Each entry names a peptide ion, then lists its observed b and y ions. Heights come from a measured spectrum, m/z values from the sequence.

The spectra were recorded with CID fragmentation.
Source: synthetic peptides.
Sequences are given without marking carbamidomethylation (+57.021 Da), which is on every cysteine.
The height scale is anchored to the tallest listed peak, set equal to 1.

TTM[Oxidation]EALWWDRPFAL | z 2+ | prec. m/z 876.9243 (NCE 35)
1621.7468 (0.01)(b13) 1550.7461 (0.03)(y12) 1550.7097 (0.03)(b12)
1403.7107 (0.05)(y11) 1403.6412 (0.05)(b11) 1306.5885 (0.89)(b10)
1274.6681 (0.09)(y10) 1203.6310 (0.29)(y9) 1150.4874 (0.16)(b9)
1090.5469 (0.98)(y8) 1035.4604 (0.25)(b8) 904.4676 (1.00)(y7)
849.3811 (0.47)(b7) 826.4005 (0.01)(y13^2) 811.3770 (0.78)(b13^2)
775.8766 (0.47)(y12^2) 775.8585 (0.47)(b12^2) 718.3882 (0.59)(y6)
702.3589 (0.05)(y11^2) 702.3243 (0.05)(b11^2) 663.3018 (0.25)(b6)
653.7979 (0.01)(b10^2) 637.8376 (0.01)(y10^2) 603.3613 (0.37)(y5)
602.3191 (0.01)(y9^2) 550.2177 (0.09)(b5) 479.1806 (0.04)(b4)
447.2602 (0.37)(y4) 350.2074 (0.02)(y3) 350.1380 (0.02)(b3)

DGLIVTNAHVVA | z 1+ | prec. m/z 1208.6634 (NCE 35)
1119.6157 (0.76)(b11) 1093.6365 (0.11)(y11) 1036.6150 (0.01)(y10)
1020.5472 (1.00)(b10) 923.5309 (0.01)(y9) 921.4789 (0.41)(b9)
810.4468 (0.02)(y8) 784.4199 (0.06)(b8) 713.3828 (0.01)(b7)
711.3784 (0.03)(y7) 610.3307 (0.01)(y6) 599.3399 (0.01)(b6)
498.2922 (0.01)(b5) 496.2878 (0.01)(y5) 425.2507 (0.02)(y4)
399.2238 (0.01)(b4)

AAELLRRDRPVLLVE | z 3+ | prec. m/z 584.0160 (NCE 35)
1081.6226 (0.01)(b9) 940.5462 (0.01)(y8) 925.5214 (0.03)(b8)
840.0018 (0.02)(y14^2) 825.5193 (0.11)(y7) 810.4944 (0.02)(b7)
804.4832 (0.05)(y13^2) 801.9938 (0.59)(b14^2) 752.4595 (1.00)(b13^2)
739.9619 (0.06)(y12^2) 695.9175 (0.23)(b12^2) 683.4199 (0.01)(y11^2)
669.4182 (0.02)(y6) 654.3933 (0.02)(b6) 639.3755 (0.04)(b11^2)
626.8779 (0.01)(y10^2) 572.3654 (0.01)(y5) 548.8273 (0.02)(y9^2)
541.3149 (0.18)(b9^2) 498.2922 (0.01)(b5) 473.2970 (0.01)(y4)
470.7767 (0.01)(y8^2) 463.2643 (0.39)(b8^2) 413.2633 (0.01)(y7^2)
405.7509 (0.04)(b7^2) 385.2082 (0.01)(b4) 360.2129 (0.01)(y3)
327.7003 (0.01)(b6^2) 272.1241 (0.01)(b3) 247.1288 (0.05)(y2)

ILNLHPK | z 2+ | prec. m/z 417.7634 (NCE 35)
721.4355 (0.15)(y6) 688.4141 (0.01)(b6) 608.3515 (1.00)(y5)
591.3613 (0.21)(b5) 494.3085 (0.09)(y4) 454.3024 (0.02)(b4)
381.2245 (0.06)(y3) 361.2214 (0.11)(y6^2) 341.2183 (0.05)(b3)
304.6794 (0.02)(y5^2) 296.1843 (0.01)(b5^2) 244.1656 (0.17)(y2)
227.1754 (0.22)(b2) 147.1128 (0.01)(y1)

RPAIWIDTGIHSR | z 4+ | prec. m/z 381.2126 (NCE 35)
953.5203 (0.01)(b8) 785.3900 (0.01)(y7) 737.4457 (0.01)(b6)
683.3673 (0.01)(y12^2) 674.3621 (0.01)(b12^2) 670.3631 (0.01)(y6)
624.3616 (0.20)(b5) 599.3224 (0.01)(y10^2) 569.3154 (0.01)(y5)
562.3166 (0.01)(b10^2) 542.7803 (0.67)(y9^2) 512.2939 (0.01)(y4)
505.7745 (0.01)(b9^2) 477.2638 (0.01)(b8^2) 449.9105 (0.68)(b12^3)
449.7407 (0.68)(y8^2) 438.2823 (0.47)(b4) 426.7400 (0.03)(b7^2)
423.5630 (0.19)(y11^3) 399.8840 (0.04)(y10^3) 399.2099 (0.03)(y3)
393.1987 (0.76)(y7^2) 369.2265 (0.20)(b6^2) 362.1893 (1.00)(y9^3)
335.6852 (0.11)(y6^2) 325.1983 (0.17)(b3) 312.6844 (0.44)(b5^2)
300.1629 (0.30)(y8^3) 285.1613 (0.02)(y5^2) 262.4682 (0.01)(y7^3)
262.1510 (0.01)(y2) 256.6506 (0.01)(y4^2) 254.1611 (0.12)(b2)
224.1259 (0.01)(y6^3) 219.6448 (0.03)(b4^2) 200.1086 (0.01)(y3^2)
190.4433 (0.01)(y5^3) 175.1190 (0.01)(y1) 171.4362 (0.01)(y4^3)
163.1028 (0.01)(b3^2) 133.7415 (0.01)(y3^3)

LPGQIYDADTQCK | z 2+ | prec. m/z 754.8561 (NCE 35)
1395.6208 (0.01)(y12) 1362.5995 (0.03)(b12) 1298.5681 (0.26)(y11)
1241.5466 (0.04)(y10) 1202.5688 (0.07)(b11) 1113.4882 (0.46)(y9)
1074.5103 (0.02)(b10) 1000.4041 (0.87)(y8) 973.4625 (0.40)(b9)
858.4356 (0.04)(b8) 837.3407 (0.28)(y7) 787.3985 (0.17)(b7)
722.3138 (0.33)(y6) 698.3141 (1.00)(y12^2) 672.3715 (0.05)(b6)
651.2767 (0.12)(y5) 649.7877 (0.04)(y11^2) 621.2770 (0.01)(y10^2)
557.2477 (0.01)(y9^2) 536.2497 (0.43)(y4) 509.3082 (0.12)(b5)
500.7057 (0.01)(y8^2) 435.2020 (0.02)(y3) 396.2242 (0.19)(b4)
307.1435 (0.09)(y2) 268.1656 (0.01)(b3)

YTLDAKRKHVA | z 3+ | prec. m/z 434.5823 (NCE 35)
976.5574 (0.01)(b8) 924.5374 (0.01)(y8) 738.4733 (0.01)(y6)
692.3614 (0.01)(b6) 610.3784 (0.01)(y5) 569.8382 (0.31)(y10^2)
564.2664 (0.01)(b5) 557.3118 (0.02)(b9^2) 519.3143 (1.00)(y9^2)
493.2293 (0.02)(b4) 488.7823 (0.03)(b8^2) 462.7723 (0.08)(y8^2)
454.2773 (0.01)(y4) 424.7349 (0.01)(b7^2) 405.2589 (0.18)(y7^2)
378.2024 (0.01)(b3) 369.7403 (0.01)(y6^2) 346.6843 (0.01)(b6^2)
326.1823 (0.02)(y3) 305.6928 (0.01)(y5^2) 265.1183 (0.12)(b2)
189.1234 (0.01)(y2)

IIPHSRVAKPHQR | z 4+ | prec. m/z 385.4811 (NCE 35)
665.3842 (0.01)(y5) 608.3445 (0.01)(y10^2) 550.3404 (0.01)(b10^2)
548.3191 (0.01)(b5) 539.8151 (0.02)(y9^2) 537.2892 (0.02)(y4)
475.9444 (0.19)(y12^3) 461.2871 (0.01)(b4) 438.2497 (0.10)(y11^3)
437.7665 (0.10)(b8^2) 418.2485 (0.01)(y7^2) 405.8988 (0.03)(y10^3)
368.7143 (0.01)(y6^2) 367.2293 (0.01)(b10^3) 352.7137 (0.01)(b6^2)
333.1957 (0.01)(y5^2) 331.2018 (0.01)(y8^3) 324.2282 (0.01)(b3)
303.1775 (0.01)(y2) 279.1681 (0.01)(y7^3) 269.1483 (0.02)(y4^2)
235.4783 (0.01)(b6^3) 231.1472 (0.01)(b4^2) 227.1754 (1.00)(b2)
220.6219 (0.01)(y3^2) 175.1190 (0.01)(y1)

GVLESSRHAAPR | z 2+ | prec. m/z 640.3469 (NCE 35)
1123.5967 (0.30)(y10) 1105.5748 (0.16)(b11) 1010.5126 (0.05)(y9)
1008.5221 (0.98)(b10) 937.4850 (0.26)(b9) 881.4700 (0.04)(y8)
866.4479 (0.18)(b8) 794.4380 (0.02)(y7) 729.3890 (0.50)(b7)
707.4059 (0.03)(y6) 611.8362 (0.07)(y11^2) 573.2878 (0.04)(b6)
562.3020 (0.13)(y10^2) 551.3049 (1.00)(y5) 505.7599 (0.12)(y9^2)
504.7647 (0.18)(b10^2) 486.2558 (0.03)(b5) 469.2462 (0.09)(b9^2)
441.2386 (0.96)(y8^2) 433.7276 (0.04)(b8^2) 414.2459 (0.35)(y4)
399.2238 (0.06)(b4) 397.7226 (0.08)(y7^2) 365.1981 (0.01)(b7^2)
354.2066 (0.07)(y6^2) 343.2088 (0.24)(y3) 272.1717 (0.31)(y2)
270.1812 (0.05)(b3)

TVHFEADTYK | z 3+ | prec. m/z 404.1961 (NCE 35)
1010.4578 (0.01)(y8) 901.4050 (0.02)(b8) 873.3989 (0.05)(y7)
800.3574 (0.02)(b7) 726.3304 (0.03)(y6) 685.3304 (0.07)(b6)
614.2933 (0.15)(b5) 597.2878 (0.44)(y5) 555.2667 (0.54)(y9^2)
532.7378 (0.03)(b9^2) 526.2507 (0.49)(y4) 505.7325 (1.00)(y8^2)
485.2507 (0.05)(b4) 451.2061 (0.05)(b8^2) 437.2031 (0.14)(y7^2)
411.2238 (0.28)(y3) 363.6689 (0.01)(y6^2) 343.1689 (0.18)(b6^2)
338.1823 (0.13)(b3) 310.1761 (0.10)(y2) 307.6503 (0.37)(b5^2)
299.1476 (0.23)(y5^2) 263.6290 (0.07)(y4^2) 243.1290 (0.04)(b4^2)
206.1155 (0.03)(y3^2) 201.1234 (0.07)(b2) 169.5948 (0.01)(b3^2)
147.1128 (0.04)(y1)

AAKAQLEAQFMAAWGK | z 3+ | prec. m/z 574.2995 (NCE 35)
1331.6776 (0.01)(b13) 1189.6034 (0.01)(b11) 1058.5629 (0.05)(b10)
1009.4924 (0.10)(y9) 938.4553 (0.20)(y8) 911.4945 (0.21)(b9)
825.4271 (0.02)(y15^2) 810.3967 (0.74)(y7) 789.9085 (0.10)(y14^2)
787.8928 (0.18)(b15^2) 783.4359 (0.29)(b8) 759.3821 (1.00)(b14^2)
725.8610 (0.10)(y13^2) 712.3988 (0.42)(b7) 690.3425 (0.04)(y12^2)
666.3425 (0.56)(b13^2) 663.3283 (0.84)(y6) 630.8239 (0.46)(b12^2)
626.3132 (0.11)(y11^2) 595.3054 (0.42)(b11^2) 583.3562 (0.18)(b6)
569.7711 (0.05)(y10^2) 532.2878 (0.80)(y5) 529.7851 (0.98)(b10^2)
505.2498 (0.60)(y9^2) 470.2722 (0.52)(b5) 469.7313 (0.52)(y8^2)
461.2507 (0.57)(y4) 456.2509 (0.69)(b9^2) 405.7020 (0.26)(y7^2)
392.2216 (0.29)(b8^2) 390.2136 (0.44)(y3) 356.7030 (0.07)(b7^2)
342.2136 (0.07)(b4) 332.1678 (0.10)(y6^2) 292.1818 (0.01)(b6^2)
271.1765 (0.08)(b3) 231.1290 (0.02)(y4^2) 204.1343 (0.22)(y2)

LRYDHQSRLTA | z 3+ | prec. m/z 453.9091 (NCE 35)
900.4323 (0.01)(b7) 685.3416 (0.45)(b5) 675.3784 (0.57)(y6)
635.8362 (0.08)(b10^2) 623.8180 (0.02)(y10^2) 585.3123 (0.13)(b9^2)
548.2827 (0.63)(b4) 547.3198 (0.88)(y5) 545.7675 (0.07)(y9^2)
528.7703 (0.06)(b8^2) 464.2358 (0.01)(y8^2) 460.2878 (0.03)(y4)
433.2558 (0.18)(b3) 407.2037 (1.00)(b6^2) 406.7223 (1.00)(y7^2)
343.1745 (0.78)(b5^2) 338.1928 (0.17)(y6^2) 274.6450 (0.02)(b4^2)
270.1924 (0.03)(b2) 217.1315 (0.01)(b3^2) 191.1026 (0.04)(y2)

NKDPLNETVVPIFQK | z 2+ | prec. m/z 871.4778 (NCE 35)
1595.8428 (0.02)(b14) 1499.8104 (0.20)(y13) 1467.7842 (0.06)(b13)
1384.7834 (0.73)(y12) 1320.7158 (0.11)(b12) 1287.7307 (0.02)(y11)
1174.6466 (0.12)(y10) 1110.5790 (0.72)(b10) 1060.6038 (0.12)(y9)
1011.5106 (0.18)(b9) 931.5612 (0.18)(y8) 912.4421 (0.03)(b8)
830.5134 (0.07)(y7) 814.4564 (0.07)(y14^2) 811.3945 (0.10)(b7)
798.4250 (0.03)(b14^2) 750.4089 (0.06)(y13^2) 734.3958 (0.02)(b13^2)
731.4450 (0.34)(y6) 692.8954 (0.07)(y12^2) 682.3519 (0.05)(b6)
660.8615 (0.01)(b12^2) 644.3690 (0.01)(y11^2) 632.3766 (1.00)(y5)
604.3195 (0.01)(b11^2) 568.3090 (0.03)(b5) 535.3239 (0.02)(y4)
506.2589 (0.01)(b9^2) 466.2842 (0.01)(y8^2) 455.2249 (0.01)(b4)
422.2398 (0.12)(y3) 406.2009 (0.01)(b7^2) 358.1721 (0.24)(b3)
275.1714 (0.01)(y2) 243.1452 (0.01)(b2)